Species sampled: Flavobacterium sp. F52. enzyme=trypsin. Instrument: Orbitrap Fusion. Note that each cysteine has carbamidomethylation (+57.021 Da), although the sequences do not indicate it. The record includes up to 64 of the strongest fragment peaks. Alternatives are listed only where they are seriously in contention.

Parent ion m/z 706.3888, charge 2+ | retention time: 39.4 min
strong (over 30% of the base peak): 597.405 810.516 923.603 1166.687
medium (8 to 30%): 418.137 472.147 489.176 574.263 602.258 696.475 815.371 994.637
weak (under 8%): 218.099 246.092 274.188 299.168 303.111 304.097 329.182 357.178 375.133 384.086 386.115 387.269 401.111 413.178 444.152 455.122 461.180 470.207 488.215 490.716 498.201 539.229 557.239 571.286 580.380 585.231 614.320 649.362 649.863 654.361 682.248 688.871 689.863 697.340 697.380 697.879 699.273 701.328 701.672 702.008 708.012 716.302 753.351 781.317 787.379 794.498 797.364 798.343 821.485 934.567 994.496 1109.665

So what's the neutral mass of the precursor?
1410.763 Da [(m/z − 1.00728) × 2].

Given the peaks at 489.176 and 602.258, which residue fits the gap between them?
The peaks are 113.082 apart, matching leucine or isoleucine (L/I) with residue mass 113.084.

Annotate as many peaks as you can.
218.099 -> a2, 246.092 -> b2, 274.188 -> y2, 299.168 -> internal AIN, 303.111 -> b3, 304.097 -> internal MGD, 357.178 -> internal GDAI, 375.133 -> internal MGDA, 387.269 -> y3, 401.111 -> b4-NH3, 418.137 -> b4, 461.180 -> a5, 472.147 -> b5-NH3, 489.176 -> b5, 574.263 -> a6, 580.380 -> y5-NH3, 585.231 -> b6-NH3, 597.405 -> y5, 602.258 -> b6, 649.362 -> y12^2+, 696.475 -> y6, 697.380 -> parent-H2O^2+, 697.879 -> parent-NH3^2+, 699.273 -> b7-NH3, 716.302 -> b7, 787.379 -> a8, 797.364 -> b8-H2O, 798.343 -> b8-NH3, 810.516 -> y7, 815.371 -> b8, 923.603 -> y8, 994.637 -> y9, 1109.665 -> y10, 1166.687 -> y11

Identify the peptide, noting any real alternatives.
{"NMGDAINVPIIVR": "99%"}

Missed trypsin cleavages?
No missed cleavages.

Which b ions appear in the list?
b2, b3, b4, b5, b6, b7 and b8.

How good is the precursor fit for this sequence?
m/z (calc) = 706.3899; error = -1.6 ppm.

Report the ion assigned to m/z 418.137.
Assignment for m/z 418.137: b4, i.e. the first 4 residues (NMGD), charge 1+.